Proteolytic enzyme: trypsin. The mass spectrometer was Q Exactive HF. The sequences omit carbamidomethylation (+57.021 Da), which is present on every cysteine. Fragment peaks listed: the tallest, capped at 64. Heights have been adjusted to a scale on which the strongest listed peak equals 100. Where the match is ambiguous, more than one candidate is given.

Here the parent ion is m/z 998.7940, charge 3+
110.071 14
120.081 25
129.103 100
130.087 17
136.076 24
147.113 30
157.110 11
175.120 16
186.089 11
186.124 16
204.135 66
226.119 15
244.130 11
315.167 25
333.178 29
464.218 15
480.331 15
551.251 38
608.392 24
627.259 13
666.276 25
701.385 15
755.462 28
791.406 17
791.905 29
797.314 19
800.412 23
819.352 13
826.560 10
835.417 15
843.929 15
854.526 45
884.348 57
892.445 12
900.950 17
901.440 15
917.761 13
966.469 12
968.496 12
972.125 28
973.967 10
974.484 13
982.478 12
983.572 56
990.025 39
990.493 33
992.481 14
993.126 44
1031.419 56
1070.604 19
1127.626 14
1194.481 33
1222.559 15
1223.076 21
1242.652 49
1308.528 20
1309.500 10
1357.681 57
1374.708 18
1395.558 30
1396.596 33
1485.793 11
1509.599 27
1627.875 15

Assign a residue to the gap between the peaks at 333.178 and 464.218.
Measured gap 131.040 versus residue mass 131.040: a match to methionine (M).

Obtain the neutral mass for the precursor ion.
Computed: 2993.360 Da. Method: (m/z − 1.00728) × 3.

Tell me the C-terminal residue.
That is lysine (K).

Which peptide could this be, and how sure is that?
RPIIQFVESGDDKNSNYFSMDSMEGK
Conf.: confident, 99%

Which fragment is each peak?
imm(F) = 120.081, y1-H2O = 129.103, y1-NH3 = 130.087, imm(Y) = 136.076, y1 = 147.113, b3-H2O^2 = 175.120, y2-H2O = 186.124, y2 = 204.135, internal DK = 244.130, y3-H2O = 315.167, y3 = 333.178, y4 = 464.218, b4 = 480.331, y5 = 551.251, b5 = 608.392, y6 = 666.276, b6 = 755.462, b14-H2O^2 = 791.406, b14-NH3^2 = 791.905, y7 = 797.314, b14^2 = 800.412, y14^2 = 819.352, b15-NH3^2 = 835.417, b15^2 = 843.929, b7 = 854.526, y8 = 884.348, b16-NH3^2 = 892.445, b16^2 = 900.950, b17-NH3^2 = 973.967, b17^2 = 982.478, b8 = 983.572, parent-NH3^3 = 993.126, y9 = 1031.419, b9 = 1070.604, b10 = 1127.626, y10 = 1194.481, b21^2 = 1222.559, b11 = 1242.652, y11 = 1308.528, b12 = 1357.681, y12 = 1395.558, y13 = 1509.599

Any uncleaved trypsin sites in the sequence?
1 in total, after K13.

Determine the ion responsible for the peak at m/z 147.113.
Peak m/z 147.113 -> y1: the last residue (K), charge 1+.